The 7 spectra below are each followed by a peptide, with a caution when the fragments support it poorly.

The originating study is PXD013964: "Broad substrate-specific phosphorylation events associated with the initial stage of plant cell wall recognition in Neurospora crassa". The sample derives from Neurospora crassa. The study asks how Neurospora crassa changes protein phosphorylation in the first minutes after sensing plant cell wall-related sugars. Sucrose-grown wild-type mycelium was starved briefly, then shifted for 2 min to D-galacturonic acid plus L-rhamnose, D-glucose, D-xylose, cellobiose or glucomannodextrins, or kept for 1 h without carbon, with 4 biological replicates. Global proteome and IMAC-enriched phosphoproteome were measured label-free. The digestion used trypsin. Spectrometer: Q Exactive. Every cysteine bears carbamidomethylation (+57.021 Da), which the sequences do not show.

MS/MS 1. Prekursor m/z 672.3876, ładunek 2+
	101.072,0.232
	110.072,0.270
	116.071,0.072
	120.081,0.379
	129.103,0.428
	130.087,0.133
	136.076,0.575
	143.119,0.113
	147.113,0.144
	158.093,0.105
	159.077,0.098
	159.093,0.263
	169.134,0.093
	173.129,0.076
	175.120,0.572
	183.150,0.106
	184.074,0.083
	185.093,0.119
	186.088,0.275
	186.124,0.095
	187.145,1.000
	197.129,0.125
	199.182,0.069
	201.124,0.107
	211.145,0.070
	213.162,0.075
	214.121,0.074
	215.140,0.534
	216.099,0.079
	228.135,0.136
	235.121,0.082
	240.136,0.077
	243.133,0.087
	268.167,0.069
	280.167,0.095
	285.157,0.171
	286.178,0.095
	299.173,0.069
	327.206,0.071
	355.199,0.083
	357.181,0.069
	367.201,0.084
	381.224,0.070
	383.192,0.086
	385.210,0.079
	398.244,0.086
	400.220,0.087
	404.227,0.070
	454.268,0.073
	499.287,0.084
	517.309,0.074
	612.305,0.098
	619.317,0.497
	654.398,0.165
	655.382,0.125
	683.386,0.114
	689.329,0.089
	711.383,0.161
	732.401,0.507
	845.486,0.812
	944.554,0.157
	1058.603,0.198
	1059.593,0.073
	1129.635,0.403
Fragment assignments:
y1 +R: 175.12
y4 +TGA: 404.23
y6 +SQ: 619.32
y7 +L: 732.40
y8 +L: 845.49
y9 +V: 944.55
y10 +N: 1058.60
y11 +A: 1129.64
b2 +TI: 215.14
b3 +A: 286.18
b4 +N: 400.22
b5 +V: 499.29
y1-NH3: 158.09
b2-H2O: 197.13
b3-H2O: 268.17
b4-NH3: 383.19
a2: 187.15
TG internal: 159.08
LS-CO internal: 173.13
AN internal: 186.09
NV-CO internal: 186.12
LS internal: 201.12
VL internal: 213.16
NV internal: 214.12
SQ internal: 216.10
ANV internal: 285.16
IAN internal: 299.17
NVL internal: 327.21
IANV internal: 398.24
imm Q: 101.07
Leading candidate: TIANVLLSQTGAR (almost certain)
PTMs: none
Matched intensity: 59%
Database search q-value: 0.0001
Neutral mass: 1342.761 Da

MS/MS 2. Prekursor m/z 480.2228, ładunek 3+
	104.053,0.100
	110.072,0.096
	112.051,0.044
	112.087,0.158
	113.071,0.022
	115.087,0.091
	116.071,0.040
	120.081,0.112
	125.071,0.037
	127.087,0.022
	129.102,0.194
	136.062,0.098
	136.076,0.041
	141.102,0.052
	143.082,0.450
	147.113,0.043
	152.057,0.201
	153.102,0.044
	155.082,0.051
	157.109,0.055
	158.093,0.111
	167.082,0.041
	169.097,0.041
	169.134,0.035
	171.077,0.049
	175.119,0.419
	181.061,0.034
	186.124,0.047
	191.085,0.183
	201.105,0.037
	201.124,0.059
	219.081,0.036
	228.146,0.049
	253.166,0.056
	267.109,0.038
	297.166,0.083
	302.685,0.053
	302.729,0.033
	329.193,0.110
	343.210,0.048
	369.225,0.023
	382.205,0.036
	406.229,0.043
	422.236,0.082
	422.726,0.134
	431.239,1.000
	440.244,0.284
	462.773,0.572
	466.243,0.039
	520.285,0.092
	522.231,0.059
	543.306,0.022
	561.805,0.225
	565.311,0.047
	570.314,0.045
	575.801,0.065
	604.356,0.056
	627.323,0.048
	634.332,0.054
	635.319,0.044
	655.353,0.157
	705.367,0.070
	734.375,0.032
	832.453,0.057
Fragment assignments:
y1 +R: 175.12
y3 +PA: 343.21
y6 +PNT: 655.35
y7²⁺ +R: 406.23
y8²⁺ +L: 462.77
y9²⁺ +D: 520.29
b2 +SM: 219.08
y1-H2O: 157.11
y1-NH3: 158.09
y2-H2O: 228.15
y10-H3PO4²⁺: 561.81
y11-H3PO4²⁺: 627.32
a2: 191.09
imm M: 104.05
imm R-NH3: 112.09
Leading candidate: SMT(ph)DLRPNTPAR (almost certain)
PTMs: phosphorylation on T3
Matched intensity: 34%
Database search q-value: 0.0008
Neutral mass: 1437.647 Da

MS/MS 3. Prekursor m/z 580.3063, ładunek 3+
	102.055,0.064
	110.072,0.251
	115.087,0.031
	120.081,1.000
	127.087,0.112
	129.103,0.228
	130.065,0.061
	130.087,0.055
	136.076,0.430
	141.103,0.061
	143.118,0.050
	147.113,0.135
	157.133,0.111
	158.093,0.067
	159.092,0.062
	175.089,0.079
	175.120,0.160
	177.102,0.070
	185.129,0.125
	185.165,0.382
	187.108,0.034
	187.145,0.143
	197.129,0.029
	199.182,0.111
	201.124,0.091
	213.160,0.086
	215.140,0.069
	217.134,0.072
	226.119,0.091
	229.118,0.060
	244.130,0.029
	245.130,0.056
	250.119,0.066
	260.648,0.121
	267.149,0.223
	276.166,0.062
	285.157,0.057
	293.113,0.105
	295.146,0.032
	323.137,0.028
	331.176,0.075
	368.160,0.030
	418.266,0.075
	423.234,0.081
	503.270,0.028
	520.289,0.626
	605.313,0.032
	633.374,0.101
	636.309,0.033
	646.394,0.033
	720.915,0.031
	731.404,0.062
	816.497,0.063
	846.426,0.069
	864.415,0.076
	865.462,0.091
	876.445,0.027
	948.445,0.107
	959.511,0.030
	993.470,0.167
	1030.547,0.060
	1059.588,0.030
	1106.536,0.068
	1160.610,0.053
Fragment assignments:
y1 +R: 175.12
y2 +T: 276.17
y3 +F: 423.23
y4 +P: 520.29
y4²⁺: 260.65
y5 +L: 633.37
y10: 1160.61
b2 +LA: 185.13
b6: 636.31
b8 +VE: 864.42
b9 +E: 993.47
b10 +L: 1106.54
y1-NH3: 158.09
y4-NH3: 503.27
b8-H2O: 846.43
a2: 157.13
VE-CO internal: 201.12
PF-CO internal: 217.13
VE internal: 229.12
PF internal: 245.13
imm E: 102.06
imm H: 110.07
imm F: 120.08
Leading candidate: LAQEHGVEELLPFTR (almost certain)
PTMs: none
Matched intensity: 50%
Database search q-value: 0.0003
Neutral mass: 1737.897 Da

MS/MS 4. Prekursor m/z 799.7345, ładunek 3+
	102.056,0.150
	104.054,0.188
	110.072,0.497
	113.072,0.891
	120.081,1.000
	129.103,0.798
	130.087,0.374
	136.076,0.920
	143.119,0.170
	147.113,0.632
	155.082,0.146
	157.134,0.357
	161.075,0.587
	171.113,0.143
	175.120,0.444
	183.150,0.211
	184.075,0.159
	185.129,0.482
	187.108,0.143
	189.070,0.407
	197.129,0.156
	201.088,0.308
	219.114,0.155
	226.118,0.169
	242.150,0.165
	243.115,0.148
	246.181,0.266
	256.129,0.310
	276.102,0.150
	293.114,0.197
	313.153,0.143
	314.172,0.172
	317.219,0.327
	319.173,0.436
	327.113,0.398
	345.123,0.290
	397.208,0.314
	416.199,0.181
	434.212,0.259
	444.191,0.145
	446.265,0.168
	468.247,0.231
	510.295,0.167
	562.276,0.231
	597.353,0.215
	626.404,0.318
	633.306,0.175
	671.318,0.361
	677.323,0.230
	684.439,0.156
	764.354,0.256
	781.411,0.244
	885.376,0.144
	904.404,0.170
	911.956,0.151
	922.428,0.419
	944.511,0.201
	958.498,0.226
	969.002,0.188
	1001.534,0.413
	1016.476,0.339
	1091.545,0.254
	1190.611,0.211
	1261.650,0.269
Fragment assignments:
y1 +K: 147.11
y2 +V: 246.18
y3 +A: 317.22
y4 +E: 446.27
y7 +ATY: 781.41
y9 +YF: 1091.55
y10 +V: 1190.61
y11 +A: 1261.65
y18²⁺: 911.96
b2 +GM: 189.07
b3 +S: 276.10
y1-H2O: 129.10
y1-NH3: 130.09
b4-H2O: 345.12
b5-H2O: 444.19
a2: 161.08
AGP internal: 226.12
IAG internal: 242.15
imm E: 102.06
imm M: 104.05
imm H: 110.07
imm F: 120.08
imm Y: 136.08
Leading candidate: GMSSVIAGAGPAHAVYFATYEAVK (highly likely)
PTMs: none
Matched intensity: 44%
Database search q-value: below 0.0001
Neutral mass: 2396.182 Da

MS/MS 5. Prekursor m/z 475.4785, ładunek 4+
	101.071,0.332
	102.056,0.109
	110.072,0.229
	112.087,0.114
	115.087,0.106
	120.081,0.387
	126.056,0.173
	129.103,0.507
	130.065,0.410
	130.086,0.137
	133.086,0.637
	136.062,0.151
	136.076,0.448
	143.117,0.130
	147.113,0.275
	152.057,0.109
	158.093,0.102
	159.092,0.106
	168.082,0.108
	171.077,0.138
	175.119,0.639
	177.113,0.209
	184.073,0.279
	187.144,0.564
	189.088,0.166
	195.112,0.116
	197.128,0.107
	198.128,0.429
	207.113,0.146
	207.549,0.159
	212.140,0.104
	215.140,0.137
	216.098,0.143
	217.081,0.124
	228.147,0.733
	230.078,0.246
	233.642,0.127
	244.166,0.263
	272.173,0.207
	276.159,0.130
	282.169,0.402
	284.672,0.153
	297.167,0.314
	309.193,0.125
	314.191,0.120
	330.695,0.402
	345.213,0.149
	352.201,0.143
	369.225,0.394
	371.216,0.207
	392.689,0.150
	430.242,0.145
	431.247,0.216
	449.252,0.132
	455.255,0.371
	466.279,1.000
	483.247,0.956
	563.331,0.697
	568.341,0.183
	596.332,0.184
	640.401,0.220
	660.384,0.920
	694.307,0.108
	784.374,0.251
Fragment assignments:
y1 +R: 175.12
y2 +P: 272.17
y3 +P: 369.23
y4 +P: 466.28
y4²⁺: 233.64
y5 +P: 563.33
y5²⁺: 282.17
y6 +P: 660.38
y6²⁺: 330.70
b2 +RA: 228.15
b5 +S(ph)WL: 694.31
y1-NH3: 158.09
y3-NH3: 352.20
y4-NH3: 449.25
b3-H3PO4: 297.17
b4-H3PO4: 483.25
b5-H3PO4: 596.33
TS-H2O internal: 171.08
TS internal: 189.09
PP internal: 195.11
SQ internal: 216.10
DT internal: 217.08
ND internal: 230.08
imm Q: 101.07
imm R-NH3: 112.09
imm W: 159.09
Leading candidate: RAS(ph)WLNDTSQPPPPPR (almost certain)
PTMs: phosphorylation on S3
Matched intensity: 51%
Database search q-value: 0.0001
Neutral mass: 1897.885 Da

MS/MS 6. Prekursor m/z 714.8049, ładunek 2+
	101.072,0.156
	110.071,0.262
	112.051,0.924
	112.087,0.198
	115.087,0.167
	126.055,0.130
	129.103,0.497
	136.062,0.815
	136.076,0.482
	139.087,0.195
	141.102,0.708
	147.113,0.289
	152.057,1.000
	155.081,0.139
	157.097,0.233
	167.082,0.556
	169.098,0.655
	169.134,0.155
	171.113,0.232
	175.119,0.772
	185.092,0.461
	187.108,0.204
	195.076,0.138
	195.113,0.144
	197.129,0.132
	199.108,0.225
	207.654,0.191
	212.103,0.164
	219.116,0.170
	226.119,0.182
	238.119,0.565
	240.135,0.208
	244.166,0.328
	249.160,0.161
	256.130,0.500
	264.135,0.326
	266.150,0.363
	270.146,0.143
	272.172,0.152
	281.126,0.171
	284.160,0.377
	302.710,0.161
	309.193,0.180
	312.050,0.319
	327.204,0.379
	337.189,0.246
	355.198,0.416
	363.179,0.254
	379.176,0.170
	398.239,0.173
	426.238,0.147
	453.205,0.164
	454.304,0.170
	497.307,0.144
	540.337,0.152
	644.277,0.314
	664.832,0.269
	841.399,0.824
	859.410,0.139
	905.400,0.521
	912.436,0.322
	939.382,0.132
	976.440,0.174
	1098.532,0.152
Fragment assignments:
y1 +R: 175.12
y3 +GM: 363.18
b2 +AP: 169.10
b3 +S: 256.13
b4 +V: 355.20
b5 +A: 426.24
y8-H3PO4: 905.40
y8-CH4SO: 939.38
y8-H3PO4²⁺: 453.21
y9-H3PO4: 976.44
b3-H2O: 238.12
b4-H2O: 337.19
a2: 141.10
a4: 327.20
a5: 398.24
PSV-H2O internal: 266.15
PSV internal: 284.16
imm R-NH3: 112.09
Leading candidate: APSVAPT(ph)NM(ox)TGMR (about even); else APSVAPT(ph)NMTGM(ox)R (less likely); else APSVAPTNM(ox)T(ph)GMR (less likely)
These differ only in where the modification sits.
Neutral mass: 1427.595 Da

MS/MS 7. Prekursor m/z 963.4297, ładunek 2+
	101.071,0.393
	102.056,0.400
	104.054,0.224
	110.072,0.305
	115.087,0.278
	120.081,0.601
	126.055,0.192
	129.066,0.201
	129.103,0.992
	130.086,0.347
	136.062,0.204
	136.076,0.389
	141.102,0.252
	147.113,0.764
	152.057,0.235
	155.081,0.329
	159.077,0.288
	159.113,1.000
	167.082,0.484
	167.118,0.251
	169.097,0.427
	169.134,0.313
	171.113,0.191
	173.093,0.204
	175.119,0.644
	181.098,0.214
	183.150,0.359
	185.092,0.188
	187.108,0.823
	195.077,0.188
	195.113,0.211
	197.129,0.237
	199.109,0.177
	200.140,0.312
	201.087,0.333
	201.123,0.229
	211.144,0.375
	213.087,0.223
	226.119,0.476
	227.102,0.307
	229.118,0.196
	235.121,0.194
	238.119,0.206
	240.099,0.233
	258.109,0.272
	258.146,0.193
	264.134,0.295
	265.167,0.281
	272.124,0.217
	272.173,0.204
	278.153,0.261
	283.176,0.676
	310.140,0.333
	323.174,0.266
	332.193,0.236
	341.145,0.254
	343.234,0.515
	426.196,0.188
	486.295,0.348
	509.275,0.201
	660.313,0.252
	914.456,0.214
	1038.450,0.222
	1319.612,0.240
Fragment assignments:
y1 +K: 147.11
y2 +M: 278.15
y9: 1038.45
y12 +PAI: 1319.61
y12²⁺: 660.31
b2 +KA: 200.14
y1-H2O: 129.10
y1-NH3: 130.09
b3-H3PO4: 283.18
b5-H3PO4: 509.28
parent-H3PO4²⁺: 914.46
imm E: 102.06
imm M: 104.05
Leading candidate: KAT(ph)PEPAIGDDKDTEMK (highly likely)
PTMs: phosphorylation on T3
Matched intensity: 24%
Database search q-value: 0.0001
Neutral mass: 1924.845 Da